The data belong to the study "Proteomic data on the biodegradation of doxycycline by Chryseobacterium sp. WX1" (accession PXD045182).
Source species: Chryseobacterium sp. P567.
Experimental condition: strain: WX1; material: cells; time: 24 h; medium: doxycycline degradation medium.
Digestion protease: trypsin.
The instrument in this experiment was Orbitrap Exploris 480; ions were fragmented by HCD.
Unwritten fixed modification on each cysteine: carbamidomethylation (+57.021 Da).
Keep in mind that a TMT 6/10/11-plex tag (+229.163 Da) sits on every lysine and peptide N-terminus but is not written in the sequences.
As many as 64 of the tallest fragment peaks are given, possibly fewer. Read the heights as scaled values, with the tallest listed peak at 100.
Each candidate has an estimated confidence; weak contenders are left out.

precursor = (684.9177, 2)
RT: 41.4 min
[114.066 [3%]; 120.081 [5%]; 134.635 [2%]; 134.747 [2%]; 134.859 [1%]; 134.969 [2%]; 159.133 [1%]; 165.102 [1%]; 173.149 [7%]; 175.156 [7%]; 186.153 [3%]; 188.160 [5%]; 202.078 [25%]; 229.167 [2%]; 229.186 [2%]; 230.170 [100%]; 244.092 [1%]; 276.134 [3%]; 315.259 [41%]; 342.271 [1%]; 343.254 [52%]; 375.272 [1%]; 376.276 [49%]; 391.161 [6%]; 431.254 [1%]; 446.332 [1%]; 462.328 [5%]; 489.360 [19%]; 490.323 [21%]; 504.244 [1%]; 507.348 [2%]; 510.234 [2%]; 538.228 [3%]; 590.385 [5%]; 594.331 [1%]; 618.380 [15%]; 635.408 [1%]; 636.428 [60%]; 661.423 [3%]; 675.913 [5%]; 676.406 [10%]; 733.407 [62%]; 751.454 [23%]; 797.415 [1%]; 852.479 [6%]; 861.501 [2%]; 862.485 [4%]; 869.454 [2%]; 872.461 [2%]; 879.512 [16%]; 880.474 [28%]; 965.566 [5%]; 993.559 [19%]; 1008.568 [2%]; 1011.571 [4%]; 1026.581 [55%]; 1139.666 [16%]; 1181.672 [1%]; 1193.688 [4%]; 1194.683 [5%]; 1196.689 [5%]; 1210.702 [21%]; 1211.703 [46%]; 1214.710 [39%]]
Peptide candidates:
1. IFQDFIK - 0.99
Modifications: only the fixed ones
Molecular formula: C61[13C]8H107N11[15N]2O15
Theoretical neutral mass: 1367.8219 Da
Error: -0.7 ppm
Intensity explained: 74%
Backbone bonds with an ion: 6 of 6
Measured neutral mass: 1367.821 Da
Stretches of unproven order: none
Annotation: imm(F) at 120.081, cleaved tag at 230.170, QD internal at 244.092, FQ internal at 276.134, a1 at 315.259, b1 at 343.254, y1 at 376.276, FQD internal at 391.161, y5-18(2+) at 431.254, a2 at 462.328, y2 at 489.360, b2 at 490.323, QDFI internal at 504.244, FQDF internal at 538.228, a3 at 590.385, b3 at 618.380, y3 at 636.428, precursor-18(2+) at 675.913, precursor-17(2+) at 676.406, b4 at 733.407, y4 at 751.454, a5 at 852.479, y5-18 at 861.501, y5-17 at 862.485, y5 at 879.512, b5 at 880.474, a6 at 965.566, b6 at 993.559, y6-18 at 1008.568, y6 at 1026.581